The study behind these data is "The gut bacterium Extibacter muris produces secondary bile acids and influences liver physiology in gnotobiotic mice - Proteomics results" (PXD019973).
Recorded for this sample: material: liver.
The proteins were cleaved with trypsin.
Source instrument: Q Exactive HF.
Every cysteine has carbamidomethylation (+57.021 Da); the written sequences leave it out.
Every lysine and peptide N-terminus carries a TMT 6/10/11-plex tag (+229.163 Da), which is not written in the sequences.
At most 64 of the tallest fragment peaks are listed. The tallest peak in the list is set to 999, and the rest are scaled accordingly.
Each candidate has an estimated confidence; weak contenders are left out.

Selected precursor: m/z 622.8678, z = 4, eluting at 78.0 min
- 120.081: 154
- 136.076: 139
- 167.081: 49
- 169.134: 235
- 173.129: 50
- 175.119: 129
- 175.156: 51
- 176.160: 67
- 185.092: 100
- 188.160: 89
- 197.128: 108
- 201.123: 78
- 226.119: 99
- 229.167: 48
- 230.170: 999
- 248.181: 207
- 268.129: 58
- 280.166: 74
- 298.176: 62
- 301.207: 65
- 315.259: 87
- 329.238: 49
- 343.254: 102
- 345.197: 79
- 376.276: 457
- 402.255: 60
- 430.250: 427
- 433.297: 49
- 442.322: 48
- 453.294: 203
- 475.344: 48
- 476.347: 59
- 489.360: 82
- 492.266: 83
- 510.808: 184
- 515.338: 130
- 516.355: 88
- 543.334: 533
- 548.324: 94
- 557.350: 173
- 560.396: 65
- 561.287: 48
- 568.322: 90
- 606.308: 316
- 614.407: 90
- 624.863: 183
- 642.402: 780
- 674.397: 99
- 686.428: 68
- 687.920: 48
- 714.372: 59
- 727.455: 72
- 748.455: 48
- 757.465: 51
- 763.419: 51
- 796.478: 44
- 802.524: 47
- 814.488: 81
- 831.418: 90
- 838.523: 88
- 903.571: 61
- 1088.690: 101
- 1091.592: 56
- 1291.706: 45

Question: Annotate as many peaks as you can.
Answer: y1 +K (376.28); y3 +GD (548.32); y4^2 +K (453.29); y5^2 +D (510.81); y6^2 +D (568.32); y7^2 +L (624.86); y8^2 +V (674.40); b1 +A (301.21); b2 +E (430.25); b3 +I (543.33); b4 +V (642.40); b6 +PV (838.52); a2 (402.26); a3 (515.34); a4 (614.41); int(PVT-H2O) (280.17); int(PVT) (298.18); intact tag (230.17)

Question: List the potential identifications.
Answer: AEIVPVTTTVLDDKGDK (near certain)

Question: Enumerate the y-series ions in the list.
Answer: y1, y3, y4, y5, y6, y7 and y8.

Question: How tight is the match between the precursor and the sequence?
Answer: The error is +0.7 ppm relative to the theoretical m/z of 622.8674.

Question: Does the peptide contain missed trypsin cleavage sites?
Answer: 1, namely after K14.

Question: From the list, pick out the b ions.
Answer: b1, b2, b3, b4 and b6.